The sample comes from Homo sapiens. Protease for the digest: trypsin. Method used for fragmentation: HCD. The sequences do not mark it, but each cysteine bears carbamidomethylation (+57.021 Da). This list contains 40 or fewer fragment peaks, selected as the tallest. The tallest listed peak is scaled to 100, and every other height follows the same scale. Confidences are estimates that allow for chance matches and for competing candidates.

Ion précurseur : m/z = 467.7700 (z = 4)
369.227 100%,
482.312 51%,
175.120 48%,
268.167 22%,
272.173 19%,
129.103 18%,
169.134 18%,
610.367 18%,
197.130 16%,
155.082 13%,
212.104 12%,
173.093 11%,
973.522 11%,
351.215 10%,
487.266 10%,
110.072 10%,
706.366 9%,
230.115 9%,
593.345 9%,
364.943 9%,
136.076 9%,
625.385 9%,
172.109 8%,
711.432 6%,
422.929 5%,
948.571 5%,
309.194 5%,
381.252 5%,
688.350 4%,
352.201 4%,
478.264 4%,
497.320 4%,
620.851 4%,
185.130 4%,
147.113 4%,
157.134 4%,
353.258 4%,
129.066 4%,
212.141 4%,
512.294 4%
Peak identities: 175.120 [y1+ +R], 272.173 [y2+ +P], 369.227 [y3+ +P], 482.312 [y4+ +L], 610.367 [y5+ +Q], 706.366 [b7+], 973.522 [b10+ +PVA], 487.266 [b10++], 351.215 [y3-H2O+], 352.201 [y3-NH3+], 593.345 [y5-NH3+], 948.571 [y9-H2O+], 688.350 [b7-H2O+], 478.264 [b10-H2O++], 620.851 [b13-H2O++], 155.082 [internal PG], 157.134 [internal AI-CO], 169.134 [internal PV-CO], 173.093 [internal AT], 185.130 [internal AI], 197.130 [internal PV], 212.104 [internal TQ-H2O], 230.115 [internal TQ], 268.167 [internal PVA], 381.252 [internal PVAI], 110.072 [imm H]
Assignment: KHGQPGTPVAIATQLPPR (prob. 90%)
Mods: none | Molecular formula: C83H138N26O23 | Monoisotopic mass: 1867.0428 Da | Error: +4.3 ppm | Bond coverage: 7 of 17 | Protein: Putative EP400-like protein (EP400P1, Q6ZTU2) | Protein positions: 435-452 | Organism: Homo sapiens | Neutral mass: 1867.051 Da